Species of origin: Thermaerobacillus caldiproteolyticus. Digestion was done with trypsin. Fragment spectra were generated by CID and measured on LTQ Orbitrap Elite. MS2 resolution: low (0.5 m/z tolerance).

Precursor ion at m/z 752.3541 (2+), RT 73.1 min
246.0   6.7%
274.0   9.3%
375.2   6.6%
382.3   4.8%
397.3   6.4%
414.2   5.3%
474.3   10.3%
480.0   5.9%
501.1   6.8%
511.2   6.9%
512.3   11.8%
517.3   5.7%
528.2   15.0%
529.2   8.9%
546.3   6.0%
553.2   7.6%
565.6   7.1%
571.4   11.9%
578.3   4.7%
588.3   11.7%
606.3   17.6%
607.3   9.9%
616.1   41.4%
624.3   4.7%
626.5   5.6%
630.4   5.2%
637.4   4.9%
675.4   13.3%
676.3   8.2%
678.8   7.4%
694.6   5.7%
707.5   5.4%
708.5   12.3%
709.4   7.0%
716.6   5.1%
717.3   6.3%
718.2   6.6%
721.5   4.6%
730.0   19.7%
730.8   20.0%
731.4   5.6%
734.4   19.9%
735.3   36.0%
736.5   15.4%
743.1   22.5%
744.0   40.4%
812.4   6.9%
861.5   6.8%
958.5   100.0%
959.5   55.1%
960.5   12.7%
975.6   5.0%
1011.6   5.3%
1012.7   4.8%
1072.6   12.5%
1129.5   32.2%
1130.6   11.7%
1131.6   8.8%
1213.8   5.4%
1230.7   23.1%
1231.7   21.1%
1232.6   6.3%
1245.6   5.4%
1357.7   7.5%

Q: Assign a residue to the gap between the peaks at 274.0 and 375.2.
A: The gap amounts to 101.2; the matching residue is threonine (T) at residue mass 101.0.

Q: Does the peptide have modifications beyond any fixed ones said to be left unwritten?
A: No, none.

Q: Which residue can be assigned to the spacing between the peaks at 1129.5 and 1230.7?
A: Observed 101.2, residue mass 101.0, matched to threonine (T).

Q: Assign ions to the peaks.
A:
397.3 y3 +HIK
512.3 y4 +D
675.4 y5 +Y
861.5 y6 +W
958.5 y7 +P
1072.6 y8 +N
1129.5 y9 +G
1230.7 y10 +T
616.1 y10^2+
274.0 b2 +SW
375.2 b3 +T
546.3 b5 +GN
1357.7 b11
414.2 b4-H2O
528.2 b5-H2O
812.4 b7-NH3
743.1 prec-H2O^2+
959.5 y7 13C
1130.6 y9 13C
1231.7 y10 13C

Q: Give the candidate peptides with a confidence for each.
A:
#1 SWTGNPWYDHIK (99%)

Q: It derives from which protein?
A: Iron complex transport system substrate-binding protein (HNR31_001983, A0A7V9Z6Y2), residues 87 to 98.

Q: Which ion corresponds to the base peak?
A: The identity of the m/z 958.5 peak is y7: the last 7 residues (PWYDHIK), charge 1+.

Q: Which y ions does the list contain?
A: y3, y4, y5, y6, y7, y8, y9 and y10.

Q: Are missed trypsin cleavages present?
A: None.